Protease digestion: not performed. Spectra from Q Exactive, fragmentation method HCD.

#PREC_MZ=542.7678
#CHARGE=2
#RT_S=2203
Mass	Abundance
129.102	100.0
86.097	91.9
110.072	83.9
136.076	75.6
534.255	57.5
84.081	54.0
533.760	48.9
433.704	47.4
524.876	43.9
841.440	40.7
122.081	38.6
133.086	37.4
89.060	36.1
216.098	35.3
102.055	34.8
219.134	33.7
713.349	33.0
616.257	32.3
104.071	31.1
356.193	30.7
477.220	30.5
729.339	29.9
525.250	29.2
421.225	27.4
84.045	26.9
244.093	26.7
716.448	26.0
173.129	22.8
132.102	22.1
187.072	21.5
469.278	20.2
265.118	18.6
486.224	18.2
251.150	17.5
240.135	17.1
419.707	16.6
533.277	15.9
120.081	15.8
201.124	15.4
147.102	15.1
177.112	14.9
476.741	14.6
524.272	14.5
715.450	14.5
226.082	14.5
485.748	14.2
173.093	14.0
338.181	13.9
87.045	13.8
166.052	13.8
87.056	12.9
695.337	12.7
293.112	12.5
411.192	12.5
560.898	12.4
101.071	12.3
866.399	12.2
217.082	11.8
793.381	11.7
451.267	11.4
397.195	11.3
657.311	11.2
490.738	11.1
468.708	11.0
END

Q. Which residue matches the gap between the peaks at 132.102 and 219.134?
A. The spacing of 87.032 matches serine (S), whose residue mass is 87.032.

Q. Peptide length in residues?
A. Peptide length = 9 residues.

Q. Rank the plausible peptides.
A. NEKEDIHSL 99%

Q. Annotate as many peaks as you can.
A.
86.097: imm L/I
110.072: imm H
534.255: p-NH3++
84.081: imm K-NH3
533.760: p-H2O++
433.704: b7++
841.440: y7
216.098: a2
102.055: imm E
219.134: y2
713.349: y6
616.257: b5
356.193: y3
477.220: b8++
729.339: b6
421.225: y7++
84.045: imm E-H2O
244.093: b2
132.102: y1
469.278: y4
251.150: internal IH
201.124: y2-H2O
476.741: y8-H2O++
226.082: b2-H2O
485.748: y8++
338.181: y3-H2O
87.056: a1
695.337: y6-H2O
866.399: b7
451.267: y4-H2O
468.708: b8-NH3++

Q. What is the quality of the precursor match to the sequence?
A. Compared with the calculated m/z (542.7671), the error amounts to +1.3 ppm.

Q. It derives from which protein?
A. Leucine-rich repeat and coiled-coil domain-containing protein 1 (LRRCC1, Q9C099), residues 459 to 467.

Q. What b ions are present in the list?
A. b2, b5, b6, b7 and b8.

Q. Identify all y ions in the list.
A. y1, y2, y3, y4, y6, y7 and y8.